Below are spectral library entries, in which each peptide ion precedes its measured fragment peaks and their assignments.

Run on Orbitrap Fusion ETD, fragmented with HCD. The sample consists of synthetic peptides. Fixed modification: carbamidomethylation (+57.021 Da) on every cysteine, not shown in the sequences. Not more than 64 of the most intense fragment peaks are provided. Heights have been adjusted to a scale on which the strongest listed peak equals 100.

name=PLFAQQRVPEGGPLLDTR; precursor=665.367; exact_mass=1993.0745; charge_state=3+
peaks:
892.475 | 100 y16++
276.166 | 59 y2
183.149 | 56 a2
818.942 | 39 y15++
211.144 | 33 b2
949.020 | 28 y17++
1054.553 | 15 y10
783.423 | 15 y14++
828.458 | 11 y8
421.237 | 10 b7++
358.212 | 9 b3
719.396 | 9 y13++
1508.788 | 7
940.529 | 6 b8
470.772 | 6 b8++
527.781 | 6 y10++
883.966 | 5 y16-NH3++
120.081 | 5 immonium F
957.498 | 5 y9
774.916 | 4 y14-NH3++
730.398 | 4
655.363 | 4 y12++
429.249 | 3 b4
859.963 | 3 b16++
175.119 | 3 y1
631.333 | 3
456.776 | 3
714.420 | 3 y6
774.415 | 3 y14-H2O++
956.486 | 3
779.396 | 3
504.278 | 3 y4
841.478 | 2
1361.713 | 2
912.538 | 2 a8
883.465 | 2 y16-H2O++
584.319 | 2 b10++ isotope
771.432 | 2 y7
710.880 | 2 y13-NH3++
357.711 | 2 y6++
391.194 | 2 y3
261.160 | 2 int(LF)
1291.673 | 2
640.845 | 2 b12++
233.165 | 2 int(LF-CO)
1153.617 | 2 y11
1280.670 | 2 b12
1162.630 | 2
1290.687 | 2
810.426 | 2
941.009 | 2
557.308 | 2 b5
147.412 | 2
219.113 | 2 int(FA)
583.819 | 1 b10++
1510.765 | 1
731.913 | 1
617.359 | 1 y5
439.258 | 1 int(PLLD)
746.408 | 1
232.140 | 1
1621.867 | 1
1622.905 | 1
END
Probability correct: 0.99

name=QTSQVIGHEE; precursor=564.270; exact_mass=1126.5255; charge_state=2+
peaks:
555.264 | 100 parent-H2O++
471.183 | 61 y4
584.268 | 56 y5
898.424 | 34 y8
683.335 | 32 y6
428.178 | 29 b4-NH3
527.246 | 19 b5-NH3
414.162 | 19 y3
546.259 | 18
417.218 | 15 b8-H2O++
481.737 | 14 b9-H2O++
230.114 | 14 b2
185.092 | 13
110.071 | 13 immonium H
216.098 | 13 int(SQ)
195.089 | 12 int(GH)
202.118 | 11 a2
259.092 | 11 y2-H2O
639.347 | 10 b6-H2O
324.129 | 10 int(GHE)
317.147 | 10 b3
794.371 | 10 y7-NH3
410.165 | 10
696.365 | 10 b7-H2O
499.253 | 9
212.102 | 9 b2-H2O
526.264 | 9 b5-H2O
437.216 | 8 int(IGHE)
482.230 | 8 b9-NH3++
101.071 | 8 a1
999.466 | 8 y9
120.081 | 7
403.218 | 7
308.172 | 7 int(IGH)
198.087 | 6 int(SQ-H2O)
129.102 | 6
299.135 | 6 b3-H2O
213.086 | 6 b2-NH3
453.171 | 6 y4-H2O
736.353 | 6
566.258 | 6 y5-H2O
441.207 | 6 y8-NH3++
140.070 | 6
253.092 | 6
891.544 | 5
427.192 | 5 b4-H2O
191.118 | 5
184.108 | 5
147.112 | 5
392.156 | 5
209.140 | 5
397.196 | 5 y7-H2O++
833.418 | 4
436.145 | 4
811.393 | 4 y7
490.743 | 4 b9++
762.360 | 4
510.223 | 4
875.430 | 4
751.367 | 4
622.335 | 3
880.413 | 2 y8-H2O
178.219 | 2
498.268 | 2
END
Probability correct: 0.99

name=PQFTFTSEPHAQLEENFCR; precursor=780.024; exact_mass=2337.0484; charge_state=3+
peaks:
226.118 | 100 b2
700.822 | 76 y11++
1056.978 | 47 y17++
1166.525 | 41 y9
1400.637 | 33 y11
983.439 | 29 y16++
859.383 | 29 y14++
1095.490 | 28 y8
198.123 | 27 a2
115.087 | 26
932.920 | 26 y15++
967.432 | 23 y7
373.187 | 23 b3
854.347 | 23 y6
235.119 | 21 int(PH)
652.295 | 19 y10++
725.301 | 15 y5
808.860 | 14 y13++
774.348 | 13 parent-NH3+++
120.081 | 12 immonium F
596.259 | 11 y4
1303.577 | 10 y10
692.306 | 10 y11-NH3++
657.286 | 10
1048.470 | 9 y17-NH3++
249.122 | 9 int(FT)
175.119 | 9 y1
1112.490 | 8 y18-NH3++
1047.983 | 8
207.124 | 8 int(PH-CO)
110.071 | 8 immonium H
221.129 | 8 int(FT-CO)
1078.481 | 8
974.945 | 7
741.996 | 7
474.237 | 7 b4
756.333 | 7 y12-H2O++
456.222 | 6 b4-H2O
695.304 | 6
231.113 | 6 int(FT-H2O)
586.773 | 5 b10++
248.139 | 5 int(QF-CO)
335.150 | 5 y2
920.412 | 5 b8-H2O
178.209 | 5
147.418 | 4
548.241 | 4
378.182 | 4
741.670 | 4
677.300 | 4
691.819 | 4 y11-H2O++
924.414 | 4
684.363 | 4
800.352 | 4 y13-NH3++
166.061 | 4
621.303 | 4 b5
938.426 | 4 b8
975.428 | 4
447.188 | 4
101.071 | 4 immonium Q
276.134 | 4 int(QF)
482.218 | 4 y3
1120.997 | 4 y18++
332.160 | 4
END
Probability correct: 0.99

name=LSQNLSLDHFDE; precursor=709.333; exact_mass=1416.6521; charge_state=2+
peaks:
862.357 | 100 y7
1089.482 | 51 y9
600.273 | 43 y10-H2O++
975.441 | 34 y8
662.240 | 31 y5
547.214 | 30 y4
101.071 | 29 immonium Q
775.323 | 24 y6
443.226 | 23 b4
1304.583 | 19 y11
173.128 | 19 a2
201.123 | 19 b2
311.171 | 19 b3-H2O
216.098 | 18 int(SQ)
715.306 | 17
453.206 | 17 int(SLDH)
1200.522 | 16 y10-NH3
426.197 | 15 b4-NH3
330.140 | 14 int(SQN)
425.213 | 13 b4-H2O
844.346 | 13 y7-H2O
556.313 | 13 b5
243.109 | 12 int(QN)
270.144 | 11
316.149 | 11 int(SLD)
110.071 | 11 immonium H
120.081 | 10 immonium F
600.762 | 10 y10-NH3++
1072.455 | 10 y9-NH3
445.209 | 10
511.285 | 10
400.159 | 9 int(DHF)
253.093 | 9 int(DH)
285.134 | 9 int(HF)
680.333 | 8
183.113 | 8 b2-H2O
298.139 | 8 int(SLD-H2O)
942.429 | 8
415.230 | 8 a4
1217.554 | 8 y10
398.202 | 8
528.314 | 8 a5
225.099 | 7 int(DH-CO)
148.061 | 7 y1
572.282 | 7
228.134 | 7 int(NL)
477.231 | 6
538.300 | 6 b5-H2O
515.184 | 6 int(DHFD)
435.223 | 6
828.384 | 6
827.408 | 6
200.140 | 6 int(NL-CO)
957.425 | 6 y8-H2O
526.745 | 6
198.087 | 6 int(SQ-H2O)
1071.467 | 6 y9-H2O
408.186 | 6
155.118 | 6
261.160 | 6
226.082 | 6
417.213 | 6
1053.460 | 6
840.414 | 6
END
Probability correct: 0.99